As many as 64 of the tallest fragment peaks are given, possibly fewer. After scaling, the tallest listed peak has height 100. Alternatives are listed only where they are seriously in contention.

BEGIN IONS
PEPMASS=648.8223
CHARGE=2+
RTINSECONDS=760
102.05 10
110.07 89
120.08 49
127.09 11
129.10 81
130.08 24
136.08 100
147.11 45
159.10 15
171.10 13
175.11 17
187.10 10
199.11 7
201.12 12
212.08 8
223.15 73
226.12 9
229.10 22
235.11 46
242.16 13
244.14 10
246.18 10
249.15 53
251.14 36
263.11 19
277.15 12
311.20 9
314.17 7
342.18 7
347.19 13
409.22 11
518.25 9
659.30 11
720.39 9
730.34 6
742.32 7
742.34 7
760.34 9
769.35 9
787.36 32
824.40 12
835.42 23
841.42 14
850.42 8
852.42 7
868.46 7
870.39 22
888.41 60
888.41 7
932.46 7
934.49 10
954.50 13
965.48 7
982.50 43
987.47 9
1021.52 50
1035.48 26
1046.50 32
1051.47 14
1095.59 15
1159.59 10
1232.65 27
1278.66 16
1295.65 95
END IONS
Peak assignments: 110.07: H immonium, 120.08: F immonium, 136.08: Y immonium, 223.15: a_2, 246.18: y_2, 347.19: b_3-18, 659.30: b_5, 742.34: b_6-18, 760.34: b_6, 868.46: y_7-64, 870.39: b_7-18, 888.41: b_7, 932.46: y_7, 982.50: y_8-64, 987.47: b_8-64, 1046.50: y_8, 1051.47: b_8, 1095.59: y_9-64, 1159.59: y_9
Best candidate: HINFM(ox)TQYVK (prob. 99%)
Modified residues: oxidation on M5; Molecular formula: C59H89N15O16S; Calculated monoisotopic mass: 1295.6332 Da; Mass error: -2.5 ppm; Bonds covered: 7 of 9; Measured neutral mass: 1295.630 Da

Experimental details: Proteins were digested with trypsin.